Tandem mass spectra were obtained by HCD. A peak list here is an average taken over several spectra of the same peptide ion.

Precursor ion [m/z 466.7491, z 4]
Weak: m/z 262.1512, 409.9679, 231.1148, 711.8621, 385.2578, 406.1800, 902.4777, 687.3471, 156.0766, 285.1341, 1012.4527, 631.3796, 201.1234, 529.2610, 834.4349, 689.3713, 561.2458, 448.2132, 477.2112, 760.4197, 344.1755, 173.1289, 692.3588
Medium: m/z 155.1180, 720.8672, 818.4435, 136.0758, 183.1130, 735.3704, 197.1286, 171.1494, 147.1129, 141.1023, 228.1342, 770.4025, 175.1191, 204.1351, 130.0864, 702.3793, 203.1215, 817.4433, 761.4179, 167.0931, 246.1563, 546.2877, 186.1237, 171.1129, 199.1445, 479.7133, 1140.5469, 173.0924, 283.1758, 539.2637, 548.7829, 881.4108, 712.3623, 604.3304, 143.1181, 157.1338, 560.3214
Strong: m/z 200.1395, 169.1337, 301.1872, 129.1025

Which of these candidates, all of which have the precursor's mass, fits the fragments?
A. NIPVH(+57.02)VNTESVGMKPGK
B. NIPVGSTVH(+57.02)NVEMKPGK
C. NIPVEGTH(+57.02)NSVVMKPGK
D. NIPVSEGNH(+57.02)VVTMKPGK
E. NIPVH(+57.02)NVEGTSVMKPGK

The peptide is NIPVGSTVH(+57.02)NVEMKPGK (B). Ion matches (b and y): 8 for A, 12 for B, 8 for C, 9 for D and 8 for E.

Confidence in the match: very high, 98%
Peak assignments: 147.1129 [y1] | 204.1351 [y2] | 301.1872 [y3] | 560.3214 [y5] | 689.3713 [y6] | 902.4777 [y8] | 548.7829 [y9(2+)] | 692.3588 [y12(2+)] | 720.8672 [y13(2+)] | 770.4025 [y14(2+)] | 546.2877 [y15(3+)] | 409.9679 [y15(4+)] | 228.1342 [b2] | 129.1025 [y1-H2O] | 130.0864 [y1-NH3] | 186.1237 [y2-H2O] | 283.1758 [y3-H2O] | 711.8621 [y13-H2O(2+)] | 200.1395 [a2] | 712.3623 [y13-H2O(2+) 13C]